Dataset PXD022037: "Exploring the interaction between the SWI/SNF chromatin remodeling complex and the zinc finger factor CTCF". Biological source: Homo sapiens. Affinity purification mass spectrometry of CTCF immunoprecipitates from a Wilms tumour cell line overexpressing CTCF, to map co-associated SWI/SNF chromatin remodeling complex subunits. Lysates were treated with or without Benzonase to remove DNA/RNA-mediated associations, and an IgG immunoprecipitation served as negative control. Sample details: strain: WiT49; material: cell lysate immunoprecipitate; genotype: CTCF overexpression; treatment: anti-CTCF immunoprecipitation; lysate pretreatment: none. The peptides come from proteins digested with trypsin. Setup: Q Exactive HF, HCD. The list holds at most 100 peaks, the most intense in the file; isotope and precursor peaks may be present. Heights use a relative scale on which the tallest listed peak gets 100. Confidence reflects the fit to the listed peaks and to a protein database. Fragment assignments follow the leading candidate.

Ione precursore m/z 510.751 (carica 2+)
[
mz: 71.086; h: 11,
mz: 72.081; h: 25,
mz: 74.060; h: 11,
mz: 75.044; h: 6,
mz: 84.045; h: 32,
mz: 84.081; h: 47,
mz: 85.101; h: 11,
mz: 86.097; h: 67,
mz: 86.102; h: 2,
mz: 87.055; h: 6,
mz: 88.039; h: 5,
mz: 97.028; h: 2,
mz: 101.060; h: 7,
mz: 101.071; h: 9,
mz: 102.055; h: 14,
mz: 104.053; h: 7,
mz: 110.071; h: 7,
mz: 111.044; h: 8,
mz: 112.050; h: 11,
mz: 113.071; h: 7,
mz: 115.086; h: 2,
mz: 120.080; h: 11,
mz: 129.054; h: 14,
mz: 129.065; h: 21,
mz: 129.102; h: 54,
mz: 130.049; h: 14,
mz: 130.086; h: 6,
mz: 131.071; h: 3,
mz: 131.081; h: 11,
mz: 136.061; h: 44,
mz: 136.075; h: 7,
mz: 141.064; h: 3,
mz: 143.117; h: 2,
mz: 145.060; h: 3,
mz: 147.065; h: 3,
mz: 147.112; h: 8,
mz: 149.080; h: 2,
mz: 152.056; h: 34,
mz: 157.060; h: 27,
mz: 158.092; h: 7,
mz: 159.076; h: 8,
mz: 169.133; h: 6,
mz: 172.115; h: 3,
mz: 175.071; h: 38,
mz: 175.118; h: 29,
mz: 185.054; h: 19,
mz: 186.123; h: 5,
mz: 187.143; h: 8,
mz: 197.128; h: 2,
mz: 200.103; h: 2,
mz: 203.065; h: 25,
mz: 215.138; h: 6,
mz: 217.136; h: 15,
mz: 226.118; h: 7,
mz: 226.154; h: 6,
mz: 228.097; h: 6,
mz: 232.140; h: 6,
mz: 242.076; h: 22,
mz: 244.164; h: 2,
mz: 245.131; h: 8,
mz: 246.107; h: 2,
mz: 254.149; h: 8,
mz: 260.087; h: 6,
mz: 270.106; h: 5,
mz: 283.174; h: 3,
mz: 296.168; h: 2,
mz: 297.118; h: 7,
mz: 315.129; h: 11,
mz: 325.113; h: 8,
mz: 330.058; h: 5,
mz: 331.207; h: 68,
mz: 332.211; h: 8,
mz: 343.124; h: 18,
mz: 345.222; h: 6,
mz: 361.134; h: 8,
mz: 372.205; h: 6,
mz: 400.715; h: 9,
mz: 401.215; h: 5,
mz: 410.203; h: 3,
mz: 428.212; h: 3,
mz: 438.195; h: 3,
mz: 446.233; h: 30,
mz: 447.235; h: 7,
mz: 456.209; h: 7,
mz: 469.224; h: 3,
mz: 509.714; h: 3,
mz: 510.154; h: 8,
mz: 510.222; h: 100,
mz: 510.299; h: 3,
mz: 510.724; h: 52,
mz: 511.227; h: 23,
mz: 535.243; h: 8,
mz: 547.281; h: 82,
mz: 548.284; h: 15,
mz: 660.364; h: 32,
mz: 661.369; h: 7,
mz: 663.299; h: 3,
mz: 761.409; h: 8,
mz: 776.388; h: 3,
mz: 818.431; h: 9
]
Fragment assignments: 72.081 = imm. V | 84.045 = imm. E-H2O | 84.081 = imm. K-NH3 | 88.039 = imm. D | 102.055 = imm. E | 158.092 = y1-NH3 | 175.071 = a2 | 175.118 = y1 | 185.054 = b2-H2O | 203.065 = b2 | 343.124 = b4-H2O | 361.134 = b4 | 400.715 = y7-H2O^2 | 401.215 = y7-H2O^2 isotope | 660.364 = y5 | 661.369 = y5 isotope | 818.431 = y7
Proposed peptide: SDSAKEEVR, 0.85
PTMs: none; Theoretical neutral mass: 1019.4884 Da; Explained intensity: 24%; Protein: Torsin-1A-interacting protein 1 (TOR1AIP1, Q5JTV8); Residues: 92-100; Protein's organism: Homo sapiens; Order not shown by the fragments: S1-D2, S3-A4, K5-V8